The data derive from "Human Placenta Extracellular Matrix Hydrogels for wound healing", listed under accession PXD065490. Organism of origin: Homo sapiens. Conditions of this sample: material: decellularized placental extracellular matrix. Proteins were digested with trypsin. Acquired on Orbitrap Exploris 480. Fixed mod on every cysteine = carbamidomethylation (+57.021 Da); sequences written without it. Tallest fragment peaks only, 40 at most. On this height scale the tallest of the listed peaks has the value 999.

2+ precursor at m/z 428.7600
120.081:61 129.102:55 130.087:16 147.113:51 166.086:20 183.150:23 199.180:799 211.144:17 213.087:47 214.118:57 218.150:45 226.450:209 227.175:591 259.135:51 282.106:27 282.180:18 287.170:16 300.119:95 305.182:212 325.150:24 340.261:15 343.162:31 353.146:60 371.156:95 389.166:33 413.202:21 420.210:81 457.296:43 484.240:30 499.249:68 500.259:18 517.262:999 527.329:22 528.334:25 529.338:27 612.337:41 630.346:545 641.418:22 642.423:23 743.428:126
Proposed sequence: LLIPDSAK [99%]
PTMs: none | Monoisotopic mass: 855.5066 Da | Precursor error: -1.3 ppm | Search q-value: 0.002 | Protein match: Transforming growth factor-beta-induced protein ig-h3 (TGFBI, Q15582) | Protein's organism: Homo sapiens | Specificity: one end was not made by the enzyme | Order taken from the database: none
Marked peaks: 129.102 [y1-H2O], 130.087 [y1-NH3], 147.113 [y1], 183.150 [internal IP-CO], 199.180 [a2], 211.144 [internal IP], 213.087 [internal PD], 218.150 [y2], 227.175 [b2], 259.135 [y5++], 282.106 [internal PDS-H2O], 287.170 [y3-H2O], 300.119 [internal PDS], 305.182 [y3], 340.261 [b3], 371.156 [internal PDSA], 413.202 [internal IPDS], 420.210 [y4], 499.249 [y5-H2O], 517.262 [y5], 612.337 [y6-H2O], 630.346 [y6], 743.428 [y7]